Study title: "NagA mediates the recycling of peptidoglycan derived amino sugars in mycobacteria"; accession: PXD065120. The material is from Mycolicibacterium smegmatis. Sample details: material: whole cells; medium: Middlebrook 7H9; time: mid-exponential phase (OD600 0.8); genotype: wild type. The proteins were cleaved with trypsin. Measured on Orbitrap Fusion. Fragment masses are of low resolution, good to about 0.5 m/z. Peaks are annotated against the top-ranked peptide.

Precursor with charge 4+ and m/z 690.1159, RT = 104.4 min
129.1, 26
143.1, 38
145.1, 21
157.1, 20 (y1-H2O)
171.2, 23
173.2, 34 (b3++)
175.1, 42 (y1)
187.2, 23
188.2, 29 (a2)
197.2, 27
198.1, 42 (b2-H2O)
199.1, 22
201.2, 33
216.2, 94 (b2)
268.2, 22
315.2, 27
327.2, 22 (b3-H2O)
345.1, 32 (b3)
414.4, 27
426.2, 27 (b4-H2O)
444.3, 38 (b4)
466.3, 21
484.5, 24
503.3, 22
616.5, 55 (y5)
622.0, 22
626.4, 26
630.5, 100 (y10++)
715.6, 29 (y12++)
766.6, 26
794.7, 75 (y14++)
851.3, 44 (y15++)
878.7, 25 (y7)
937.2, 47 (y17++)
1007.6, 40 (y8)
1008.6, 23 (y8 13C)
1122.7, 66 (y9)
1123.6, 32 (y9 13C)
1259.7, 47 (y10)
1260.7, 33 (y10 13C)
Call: NTEVQSIITALGTGIHDEFDISKLR
P(correct): 0.99
Calculated mass: 2756.4345 Da | Intensity explained: 70% | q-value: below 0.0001 | From protein: DNA gyrase subunit B (gyrB, A0QNE0) | Neutral mass: 2756.434 Da | Residues whose order the peaks leave open: N1-T2, Q5-I8, T9-A10, G12-T13, G14-I15, F19-D20, I21-L24